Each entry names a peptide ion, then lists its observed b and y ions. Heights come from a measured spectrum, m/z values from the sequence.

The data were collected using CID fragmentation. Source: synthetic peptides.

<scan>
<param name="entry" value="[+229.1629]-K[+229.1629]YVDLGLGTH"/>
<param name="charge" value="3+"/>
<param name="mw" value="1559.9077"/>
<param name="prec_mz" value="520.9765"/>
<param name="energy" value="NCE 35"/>
<mass>156.0768 257.1244 294.2177 314.1459 375.7494 425.2836 427.2299 482.7970 484.2514 487.7507 539.3391 567.8498 587.4281 597.3355 624.3918 652.9026 703.4264 712.3624 849.5599 964.5868 974.4942</mass>
<intensity>0.204 0.051 0.031 0.051 0.051 0.102 0.031 0.918 0.051 0.102 0.133 0.531 0.031 0.255 0.541 0.714 1.000 0.133 0.010 0.010 0.010</intensity>
<ion>"y1" "y2" "b1^2" "y3" "b2^2" "b3^2" "y4" "b4^2" "y5" "y9^2" "b5^2" "b6^2" "b1" "y6" "b7^2" "b8^2" "b9^2" "y7" "b3" "b4" "y9"</ion>
</scan>

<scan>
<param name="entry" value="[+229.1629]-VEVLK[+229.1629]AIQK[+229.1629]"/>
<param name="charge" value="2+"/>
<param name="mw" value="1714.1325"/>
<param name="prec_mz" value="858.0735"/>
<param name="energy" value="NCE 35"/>
<mass>329.2386 376.2757 458.2812 504.3343 514.3494 523.3604 549.8680 557.3496 579.9023 606.4100 617.4184 629.4366 670.4337 688.4555 693.9579 1027.6915 1045.7134 1098.7288 1158.7975 1211.8127 1257.8658 1339.8713 1386.9084</mass>
<intensity>0.190 0.500 0.750 0.590 0.130 0.130 0.150 0.450 0.120 0.200 0.410 0.630 0.950 1.000 0.570 0.780 0.630 0.650 0.510 0.680 0.430 0.520 0.440</intensity>
<ion>"b1" "y1" "b2" "y2" "b5^2" "y5^2" "b6^2" "b3" "y6^2" "b7^2" "y3" "y7^2" "b4" "y4" "y8^2" "b5" "y5" "b6" "y6" "b7" "y7" "b8" "y8"</ion>
</scan>

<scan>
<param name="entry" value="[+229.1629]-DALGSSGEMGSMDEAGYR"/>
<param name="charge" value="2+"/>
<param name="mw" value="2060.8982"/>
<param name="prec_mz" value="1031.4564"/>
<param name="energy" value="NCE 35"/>
<mass>345.1971 395.2037 416.2343 466.2408 529.3184 586.3398 595.2834 673.3718 710.3104 760.4039 817.4253 841.3509 859.3615 928.3829 946.4679 985.4044 1077.5084 1116.4448 1134.5299 1221.5619 1245.4874 1302.5089 1352.6024 1389.5409 1467.6293 1476.5730 1533.5945 1596.6719 1646.6785 1667.7090 1717.7156 1724.7305 1887.7938</mass>
<intensity>0.315 0.037 0.315 0.278 0.296 0.204 1.000 0.241 0.111 0.185 0.148 0.074 0.019 0.148 0.574 0.333 0.278 0.426 0.074 0.093 0.074 0.241 0.093 0.222 0.871 0.185 0.519 0.222 0.185 0.093 0.315 0.037 0.074</intensity>
<ion>"b1" "y3" "b2" "y4" "b3" "b4" "y5" "b5" "y6" "b6" "b7" "y7" "y17^2" "y8" "b8" "y9" "b9" "y10" "b10" "b11" "y11" "y12" "b12" "y13" "b13" "y14" "y15" "b14" "y16" "b15" "y17" "b16" "b17"</ion>
</scan>

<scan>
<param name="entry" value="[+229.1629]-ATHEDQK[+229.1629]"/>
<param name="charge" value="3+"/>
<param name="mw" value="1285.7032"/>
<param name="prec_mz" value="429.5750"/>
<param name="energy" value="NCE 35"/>
<mass>252.6708 270.1606 301.2073 310.1843 334.6819 374.7056 376.2757 392.1954 402.2550 443.2350 456.2246 504.3343 539.3139 619.3613 668.3565 748.4039 783.3834</mass>
<intensity>0.050 0.310 0.040 0.020 0.530 0.040 0.420 1.000 0.150 0.050 0.250 0.410 0.410 0.450 0.030 0.090 0.030</intensity>
<ion>"y2^2" "b3^2" "b1" "y3^2" "b4^2" "y4^2" "y1" "b5^2" "b2" "y5^2" "b6^2" "y2" "b3" "y3" "b4" "y4" "b5"</ion>
</scan>

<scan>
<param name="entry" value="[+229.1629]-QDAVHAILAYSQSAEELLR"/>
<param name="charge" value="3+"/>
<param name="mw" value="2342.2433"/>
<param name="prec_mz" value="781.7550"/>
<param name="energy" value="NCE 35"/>
<mass>288.2030 330.1898 358.2288 390.7137 401.2871 426.2323 473.2557 482.7743 516.7697 530.3297 539.3163 544.2928 574.8349 598.3013 633.8199 643.3613 656.3666 659.3723 690.3619 699.8826 730.4094 746.9039 763.9119 807.4279 817.4414 842.9464 850.9520 851.4573 900.4861 907.4677 936.0047 945.5000 964.5413 971.9890 993.5182 1028.5310 1032.5320 1077.6254 1085.0731 1148.6625 1195.5953 1266.6324 1311.7258 1379.7166 1398.7579</mass>
<intensity>0.080 0.030 0.020 0.080 0.080 0.330 0.180 0.290 0.020 0.160 0.550 0.050 0.690 0.170 0.110 0.130 0.900 0.160 0.240 0.310 0.340 0.100 1.000 0.180 0.200 0.080 0.240 0.050 0.120 0.200 0.130 0.230 0.060 0.210 0.130 0.260 0.280 0.030 0.260 0.060 0.170 0.090 0.030 0.070 0.010</intensity>
<ion>"y2" "y5^2" "b1" "b5^2" "y3" "b6^2" "b2" "b7^2" "y9^2" "y4" "b8^2" "b3" "b9^2" "y10^2" "y11^2" "b4" "b10^2" "y5" "y12^2" "b11^2" "y6" "y13^2" "b12^2" "b13^2" "y7" "b14^2" "y15^2" "b6" "y16^2" "b15^2" "y17^2" "y8" "b7" "b16^2" "y18^2" "b17^2" "y9" "b8" "b18^2" "b9" "y10" "y11" "b10" "y12" "b11"</ion>
</scan>

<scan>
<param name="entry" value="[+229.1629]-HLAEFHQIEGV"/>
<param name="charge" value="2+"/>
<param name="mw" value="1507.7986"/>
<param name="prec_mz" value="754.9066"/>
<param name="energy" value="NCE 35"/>
<mass>367.2291 417.2344 480.3132 482.7637 545.2930 546.7930 551.3503 603.3351 667.8564 680.3929 682.3519 696.3671 827.4613 829.4203 958.4629 964.5202 1029.5000 1092.5787 1142.5841 1205.6628</mass>
<intensity>0.020 0.010 0.030 0.120 0.030 0.660 0.050 0.580 1.000 0.170 0.090 0.370 0.120 0.060 0.020 0.170 0.020 0.050 0.020 0.010</intensity>
<ion>"b1" "y4" "b2" "b6^2" "y5" "b7^2" "b3" "b8^2" "b9^2" "b4" "y6" "b10^2" "b5" "y7" "y8" "b6" "y9" "b7" "y10" "b8"</ion>
</scan>

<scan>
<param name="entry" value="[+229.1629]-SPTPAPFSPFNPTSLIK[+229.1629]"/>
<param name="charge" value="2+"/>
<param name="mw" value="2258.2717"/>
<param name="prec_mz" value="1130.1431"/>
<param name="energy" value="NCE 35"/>
<mass>317.2022 376.2757 414.2550 489.3598 515.3027 574.8475 602.4438 612.3555 623.3738 666.8899 683.3926 689.4759 740.4241 780.4453 788.9504 790.5236 824.4690 872.9954 887.5764 923.5192 927.5137 972.0456 1001.6193 1014.5458 1111.5985 1148.6876 1245.7405 1258.6670 1332.7725 1372.7098 1469.7626 1479.8409 1570.8103 1576.8937 1647.9308 1657.8423 1744.9835 1770.9264 1846.0312 1884.0105 1943.0840</mass>
<intensity>0.030 0.550 0.020 0.290 0.320 0.020 0.150 0.070 0.040 0.090 0.630 0.230 0.060 0.090 0.130 0.120 0.050 0.210 1.000 0.050 0.290 0.270 0.330 0.620 0.020 0.060 0.880 0.170 0.340 0.460 0.020 0.060 0.060 0.760 0.050 0.040 0.290 0.070 0.030 0.190 0.120</intensity>
<ion>"b1" "y1" "b2" "y2" "b3" "y8^2" "y3" "b4" "y9^2" "y10^2" "b5" "y4" "y11^2" "b6" "y12^2" "y5" "y13^2" "y14^2" "y6" "y15^2" "b7" "y16^2" "y7" "b8" "b9" "y8" "y9" "b10" "y10" "b11" "b12" "y11" "b13" "y12" "y13" "b14" "y14" "b15" "y15" "b16" "y16"</ion>
</scan>

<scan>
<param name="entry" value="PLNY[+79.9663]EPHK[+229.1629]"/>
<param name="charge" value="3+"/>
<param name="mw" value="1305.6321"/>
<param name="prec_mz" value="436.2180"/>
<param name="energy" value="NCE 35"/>
<mass>211.1441 257.1710 305.6974 325.1870 370.2186 376.2757 466.1891 491.7335 513.3347 548.7549 568.2167 605.2969 610.3874 697.2593 739.4300</mass>
<intensity>0.070 0.120 0.630 0.030 0.020 0.290 0.030 0.120 0.050 1.000 0.020 0.570 0.150 0.250 0.010</intensity>
<ion>"b2" "y2^2" "y3^2" "b3" "y4^2" "y1" "b7^2" "y5^2" "y2" "y6^2" "b4" "y7^2" "y3" "b5" "y4"</ion>
</scan>

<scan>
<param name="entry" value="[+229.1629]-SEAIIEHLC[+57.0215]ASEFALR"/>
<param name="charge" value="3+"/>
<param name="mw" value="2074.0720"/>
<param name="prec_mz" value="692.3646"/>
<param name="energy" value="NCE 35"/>
<mass>288.2030 317.2022 359.2401 446.2448 477.2291 505.2794 506.3085 517.2819 533.7711 561.8215 602.3006 630.3660 635.3511 641.8368 666.8219 677.3553 720.8713 722.3832 723.3639 743.4501 779.9059 785.3926 793.4203 815.4245 858.9269 872.4927 894.4454 950.9874 953.4509 1009.5516 1066.5350 1203.5939 1332.6365</mass>
<intensity>0.020 0.010 0.030 0.040 0.020 1.000 0.210 0.100 0.020 0.350 0.330 0.310 0.080 0.180 0.100 0.200 0.050 0.200 0.090 0.260 0.020 0.130 0.300 0.070 0.120 0.670 0.060 0.080 0.770 0.050 0.310 0.040 0.010</intensity>
<ion>"y2" "b1" "y3" "b2" "y8^2" "b7^2" "y4" "b3" "y9^2" "b8^2" "y10^2" "b4" "y5" "b9^2" "y11^2" "b10^2" "b11^2" "y6" "y12^2" "b5" "y13^2" "b12^2" "y7" "y14^2" "b13^2" "b6" "b14^2" "b15^2" "y8" "b7" "y9" "y10" "y11"</ion>
</scan>

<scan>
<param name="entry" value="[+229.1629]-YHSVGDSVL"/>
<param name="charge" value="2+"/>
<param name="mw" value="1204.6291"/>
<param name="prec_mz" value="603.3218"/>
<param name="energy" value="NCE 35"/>
<mass>358.7001 387.2108 444.7243 488.2403 490.2508 530.2924 537.7745 589.3192 617.3245 676.3512 716.3929 773.4144 888.4413 975.4733</mass>
<intensity>0.065 0.043 0.609 1.000 0.022 0.130 0.478 0.043 0.065 0.022 0.174 0.043 0.087 0.043</intensity>
<ion>"b4^2" "b5^2" "b6^2" "b7^2" "y5" "b2" "b8^2" "y6" "b3" "y7" "b4" "b5" "b6" "b7"</ion>
</scan>

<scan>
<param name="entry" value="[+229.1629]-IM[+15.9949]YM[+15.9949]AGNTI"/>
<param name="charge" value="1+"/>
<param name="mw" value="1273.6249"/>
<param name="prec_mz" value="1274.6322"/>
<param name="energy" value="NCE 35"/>
<mass>475.2511 490.2897 622.2865 653.3530 785.3498 800.3884 871.4255 928.4470 932.3852 1042.4899 1143.5376</mass>
<intensity>0.021 0.211 0.032 0.347 0.042 0.484 0.368 0.211 0.137 0.684 1.000</intensity>
<ion>"y5" "b2" "y6" "b3" "y7" "b4" "b5" "b6" "y8" "b7" "b8"</ion>
</scan>